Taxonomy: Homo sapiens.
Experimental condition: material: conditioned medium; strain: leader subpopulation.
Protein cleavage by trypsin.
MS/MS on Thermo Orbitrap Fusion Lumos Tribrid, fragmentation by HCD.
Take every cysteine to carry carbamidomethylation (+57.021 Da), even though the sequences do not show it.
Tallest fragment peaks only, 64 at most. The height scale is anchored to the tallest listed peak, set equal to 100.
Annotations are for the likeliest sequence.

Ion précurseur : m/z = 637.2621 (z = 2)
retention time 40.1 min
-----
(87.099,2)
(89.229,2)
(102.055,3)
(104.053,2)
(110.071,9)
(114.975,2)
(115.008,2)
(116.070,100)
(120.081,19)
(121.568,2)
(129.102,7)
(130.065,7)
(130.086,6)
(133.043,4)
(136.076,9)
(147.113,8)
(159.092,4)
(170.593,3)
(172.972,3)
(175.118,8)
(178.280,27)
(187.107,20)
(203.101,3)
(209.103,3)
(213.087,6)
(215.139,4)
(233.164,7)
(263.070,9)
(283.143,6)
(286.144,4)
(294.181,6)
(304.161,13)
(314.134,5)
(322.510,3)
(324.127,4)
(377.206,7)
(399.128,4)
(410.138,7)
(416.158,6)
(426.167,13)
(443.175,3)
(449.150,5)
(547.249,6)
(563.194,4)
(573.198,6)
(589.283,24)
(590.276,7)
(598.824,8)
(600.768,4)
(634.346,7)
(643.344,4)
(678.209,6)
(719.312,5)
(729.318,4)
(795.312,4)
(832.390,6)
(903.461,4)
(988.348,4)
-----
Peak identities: 116.07 is y1, 187.11 is y2, 120.08 is immonium F, 426.17 is b3, 136.08 is immonium Y, 410.14 is int(FDM[Oxidation]), 573.20 is b4, 283.14 is a2, 416.16 is int(WGGD), 449.15 is int(DM[Oxidation]W), 988.35 is b8, 159.09 is immonium W, 104.05 is immonium M
Hits:
1) YFDM[Oxidation]WGGDVAP 99%
Error: -1.9 ppm | Backbone bonds with an ion: 5 of 10 | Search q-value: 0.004 | From protein: Protein FAM3C (FAM3C, Q92520) | Position in protein: 121-131 | Organism: Homo sapiens | Neutral mass: 1272.510 Da | Specificity: one end was not made by the enzyme